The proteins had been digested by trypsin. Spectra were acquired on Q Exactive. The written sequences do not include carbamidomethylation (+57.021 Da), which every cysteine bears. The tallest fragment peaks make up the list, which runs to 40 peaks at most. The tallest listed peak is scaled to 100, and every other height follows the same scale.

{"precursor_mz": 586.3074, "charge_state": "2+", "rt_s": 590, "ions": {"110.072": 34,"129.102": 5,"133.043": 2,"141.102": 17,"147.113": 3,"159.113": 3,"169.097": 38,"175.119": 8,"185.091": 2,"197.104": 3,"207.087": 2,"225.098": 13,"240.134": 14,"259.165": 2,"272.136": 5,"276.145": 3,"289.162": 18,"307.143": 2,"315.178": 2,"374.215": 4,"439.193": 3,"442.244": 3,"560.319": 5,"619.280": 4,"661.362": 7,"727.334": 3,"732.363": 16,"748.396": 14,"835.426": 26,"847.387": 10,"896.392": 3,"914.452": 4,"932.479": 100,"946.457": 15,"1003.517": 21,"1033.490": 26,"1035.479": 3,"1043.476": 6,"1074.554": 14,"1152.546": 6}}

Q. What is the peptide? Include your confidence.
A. PAAPSSTSVGAAR
Match probability: 99%
Alternative assignments: nothing close

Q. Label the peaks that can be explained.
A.
- y10+, 932.479
- b2+, 169.097
- y9+, 835.426
- y11+, 1003.517
- a2+, 141.102
- b3+, 240.134
- y12+, 1074.554
- y8+, 748.396
- y1+, 175.119
- y7+, 661.362
- y6+, 560.319
- y4+, 374.215
- internal PS, 185.091
Likely also present: HSVDLTNDNR, 2+, precursor 585.78. Ions: b2+ 225.098, y2+ 289.162, b4+ 439.193, y5+ 619.280, y6+ 732.363, y7+ 847.387, y8+ 946.457, y9+ 1033.490